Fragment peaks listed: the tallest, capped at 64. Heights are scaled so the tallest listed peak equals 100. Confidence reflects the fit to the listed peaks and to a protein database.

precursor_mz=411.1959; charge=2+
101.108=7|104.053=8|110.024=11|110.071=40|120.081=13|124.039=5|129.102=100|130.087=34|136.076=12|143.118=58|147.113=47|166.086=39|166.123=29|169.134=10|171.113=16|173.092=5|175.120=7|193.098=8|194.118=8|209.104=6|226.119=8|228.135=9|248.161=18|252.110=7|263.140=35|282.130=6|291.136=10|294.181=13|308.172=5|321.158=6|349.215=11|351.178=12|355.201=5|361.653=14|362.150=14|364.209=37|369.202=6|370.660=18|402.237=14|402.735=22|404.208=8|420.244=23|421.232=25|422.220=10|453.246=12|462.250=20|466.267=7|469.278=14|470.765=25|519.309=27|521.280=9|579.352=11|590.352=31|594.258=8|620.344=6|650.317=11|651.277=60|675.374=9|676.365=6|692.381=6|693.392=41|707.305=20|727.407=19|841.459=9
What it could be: {"GLGMDNSK": "90%"}
Mods: none; Chemical formula: C32H56N10O13S; Calculated monoisotopic mass: 820.3749 Da; Precursor error: +2.9 ppm; Cleavages seen: 3 of 7; From protein: UPF0284 protein MMP0338 (MMP0338, Q6M0D3); Protein positions: 121-128; Protein's organism: Methanococcus maripaludis; Measured neutral mass: 820.377 Da; Order not fixed by the main ion series: G1-L2, M4-S7
Assignments: 147.11 -> y1, 594.26 -> y5, 651.28 -> y6, 171.11 -> b2, 228.14 -> b3, 129.10 -> y1-H2O, 130.09 -> y1-NH3, 143.12 -> a2, 101.11 -> imm. K, 104.05 -> imm. M

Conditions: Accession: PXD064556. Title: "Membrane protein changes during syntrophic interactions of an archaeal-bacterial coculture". The study's record names Nitratidesulfovibrio vulgaris str. Hildenborough and Methanococcus maripaludis S2. Sample details: treatment: monoculture; material: whole cells; medium: CCMA medium, anaerobic, 37 °C; time: stationary phase. Digest: trypsin. Peptides were fragmented with HCD and the spectra were recorded on Orbitrap Exploris 480.